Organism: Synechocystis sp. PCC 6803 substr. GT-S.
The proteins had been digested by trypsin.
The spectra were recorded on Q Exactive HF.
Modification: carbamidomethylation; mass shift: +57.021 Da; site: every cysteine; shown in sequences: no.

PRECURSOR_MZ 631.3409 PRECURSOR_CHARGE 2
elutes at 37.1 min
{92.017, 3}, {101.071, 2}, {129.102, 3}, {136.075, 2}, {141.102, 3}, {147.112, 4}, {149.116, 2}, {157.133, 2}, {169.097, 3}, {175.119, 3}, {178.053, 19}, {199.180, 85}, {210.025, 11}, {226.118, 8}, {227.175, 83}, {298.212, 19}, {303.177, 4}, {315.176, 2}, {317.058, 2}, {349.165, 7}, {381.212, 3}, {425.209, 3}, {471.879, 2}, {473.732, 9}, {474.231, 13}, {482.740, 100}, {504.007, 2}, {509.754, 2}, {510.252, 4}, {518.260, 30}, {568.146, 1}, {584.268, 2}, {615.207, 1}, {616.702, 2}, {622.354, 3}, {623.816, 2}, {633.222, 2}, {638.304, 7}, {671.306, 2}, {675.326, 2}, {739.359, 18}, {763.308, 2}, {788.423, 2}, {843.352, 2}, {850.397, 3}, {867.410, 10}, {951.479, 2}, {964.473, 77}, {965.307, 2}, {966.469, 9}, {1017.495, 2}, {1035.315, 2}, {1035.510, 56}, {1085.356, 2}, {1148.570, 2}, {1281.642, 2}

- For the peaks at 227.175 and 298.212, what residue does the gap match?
  The gap is 71.037, which matches alanine (A), residue mass 71.037.

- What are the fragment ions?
    147.11 y1 +K
  381.21 y3 +SF
  510.25 y4 +E
  638.30 y5 +Q
  739.36 y6 +T
  867.41 y7 +Q
  964.47 y8 +P
  482.74 y8^2
  1035.51 y9 +A
  518.26 y9^2
  227.18 b2 +II
  298.21 b3 +A
  129.10 y1-H2O
  850.40 y7-NH3
  425.21 y7-H2O^2
  473.73 y8-H2O^2
  474.23 y8-NH3^2
  1017.50 y9-H2O
  951.48 b9-NH3
  199.18 a2
  141.10 AP-CO internal
  169.10 AP internal
  226.12 PQ internal
  584.27 PQTQE internal
  101.07 imm. Q

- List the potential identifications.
  1) IIAPQTQESFK (very strong)